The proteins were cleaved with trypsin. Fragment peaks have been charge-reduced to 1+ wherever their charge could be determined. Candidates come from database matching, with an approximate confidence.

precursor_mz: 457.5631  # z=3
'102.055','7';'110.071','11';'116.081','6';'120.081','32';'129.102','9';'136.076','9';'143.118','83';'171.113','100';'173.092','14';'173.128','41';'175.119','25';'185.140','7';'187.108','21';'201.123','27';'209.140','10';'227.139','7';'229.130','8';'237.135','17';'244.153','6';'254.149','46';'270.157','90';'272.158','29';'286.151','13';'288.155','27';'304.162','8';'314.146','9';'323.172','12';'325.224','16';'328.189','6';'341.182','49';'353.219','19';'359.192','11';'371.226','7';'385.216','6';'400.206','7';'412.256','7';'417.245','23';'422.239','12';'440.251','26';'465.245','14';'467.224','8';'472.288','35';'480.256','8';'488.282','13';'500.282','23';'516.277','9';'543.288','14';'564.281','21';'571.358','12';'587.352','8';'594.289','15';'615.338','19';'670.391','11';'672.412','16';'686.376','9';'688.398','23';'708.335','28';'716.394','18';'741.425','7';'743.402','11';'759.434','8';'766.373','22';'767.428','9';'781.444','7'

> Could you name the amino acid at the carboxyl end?
It is arginine (R).

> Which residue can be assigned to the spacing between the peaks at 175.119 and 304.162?
Between the peaks lies a gap of 129.043, matching glutamate (E), for which the residue mass is 129.043.

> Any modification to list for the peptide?
Yes, it carries oxidation on M8.

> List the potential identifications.
HVIDENVM(+15.99)LER
Reliability: secure, 99%

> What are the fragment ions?
imm. E: 102.055
imm. H: 110.071
y1: 175.119
a2: 209.140
b2: 237.135
y2-H2O: 286.151
y2: 304.162
y5-H2O++: 323.172
y3: 417.245
b4: 465.245
y4-CH4SO: 500.282
y4: 564.281
b5: 594.289
b6: 708.335

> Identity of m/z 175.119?
You are looking at y1 at m/z 175.119, which corresponds to the last residue (R), charge 1+.

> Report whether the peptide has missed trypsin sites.
None present.

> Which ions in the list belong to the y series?
y1, y2, y3 and y4.